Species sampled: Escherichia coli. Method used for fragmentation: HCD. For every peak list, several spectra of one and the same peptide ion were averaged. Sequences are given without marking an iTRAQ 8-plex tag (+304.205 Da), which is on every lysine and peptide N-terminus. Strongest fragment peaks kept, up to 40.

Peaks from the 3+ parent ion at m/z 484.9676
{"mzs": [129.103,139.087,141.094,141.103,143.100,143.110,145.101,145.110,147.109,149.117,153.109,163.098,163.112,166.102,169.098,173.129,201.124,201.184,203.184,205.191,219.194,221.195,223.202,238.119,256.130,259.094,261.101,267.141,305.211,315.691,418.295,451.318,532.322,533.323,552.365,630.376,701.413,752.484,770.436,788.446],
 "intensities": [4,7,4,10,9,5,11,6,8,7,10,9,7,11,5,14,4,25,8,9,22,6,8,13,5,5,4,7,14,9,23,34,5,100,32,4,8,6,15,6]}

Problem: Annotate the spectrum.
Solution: 533.323 b2, 451.318 y1, 552.365 y2, 418.295 b1, 770.436 b5-H2O, 173.129 internal-SL-CO, 305.211 tag ion, 238.119 internal-PAS-H2O, 141.103 internal-PA-CO, 701.413 b4, 788.446 b5, 752.484 y4, 169.098 internal-PA, 256.130 internal-PAS, 630.376 b3, 201.124 internal-SL

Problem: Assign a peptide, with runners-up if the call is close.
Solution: LDPASLTK, probability 99%

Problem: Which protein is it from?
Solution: D-alanyl-D-alanine carboxypeptidase DacC (dacC, P08506), residues 62 to 69.

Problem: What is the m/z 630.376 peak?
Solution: m/z 630.376 is identified as b3, representing the first 3 residues (LDP), charge 1+.

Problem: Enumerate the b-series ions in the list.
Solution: b1, b2, b3, b4 and b5.

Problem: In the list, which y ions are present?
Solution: y1, y2 and y4.